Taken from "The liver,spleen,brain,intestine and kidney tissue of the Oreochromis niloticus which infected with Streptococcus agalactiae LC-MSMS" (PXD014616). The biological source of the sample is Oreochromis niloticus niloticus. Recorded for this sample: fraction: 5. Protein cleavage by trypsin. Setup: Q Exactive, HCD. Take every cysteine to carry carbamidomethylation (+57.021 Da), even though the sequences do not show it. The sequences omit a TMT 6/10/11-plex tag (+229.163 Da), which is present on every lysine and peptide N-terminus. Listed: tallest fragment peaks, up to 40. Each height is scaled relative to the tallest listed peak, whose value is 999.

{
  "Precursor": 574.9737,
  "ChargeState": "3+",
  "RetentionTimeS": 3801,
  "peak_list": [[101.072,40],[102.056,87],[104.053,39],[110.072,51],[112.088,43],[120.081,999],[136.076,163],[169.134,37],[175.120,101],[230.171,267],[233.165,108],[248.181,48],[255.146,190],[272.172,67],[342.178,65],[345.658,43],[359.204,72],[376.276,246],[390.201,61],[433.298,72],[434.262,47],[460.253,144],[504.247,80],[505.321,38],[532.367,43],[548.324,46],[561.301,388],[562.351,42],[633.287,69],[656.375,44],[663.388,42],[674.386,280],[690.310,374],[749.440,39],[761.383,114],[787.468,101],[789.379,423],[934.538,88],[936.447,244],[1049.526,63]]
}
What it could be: {"CNEGVFLLTTSPR": "confident, 99%"}
Modified residues: only the fixed ones | Elemental formula: C72[13C]4H124N19[15N]O23S | Error: +1.1 ppm | Bond coverage: 12 of 12 | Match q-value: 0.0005 | From protein: Splicing factor proline/glutamine-rich (SFPQ, A0A669EHE7) | Protein positions: 417-429 | Species: Oreochromis niloticus | Residues the ladder does not order: none
Peak labels:
175.120 y1
272.172 y2
359.204 y3
460.253 y4
561.301 y5
674.386 y6
787.468 y7
934.538 y8
390.201 b1
504.247 b2
633.287 b3
690.310 b4
789.379 b5
936.447 b6
1049.526 b7
255.146 y2-NH3
342.178 y3-NH3
656.375 y6-H2O
761.383 a5
102.056 immonium E
112.088 immonium R-NH3
120.081 immonium F
230.171 intact tag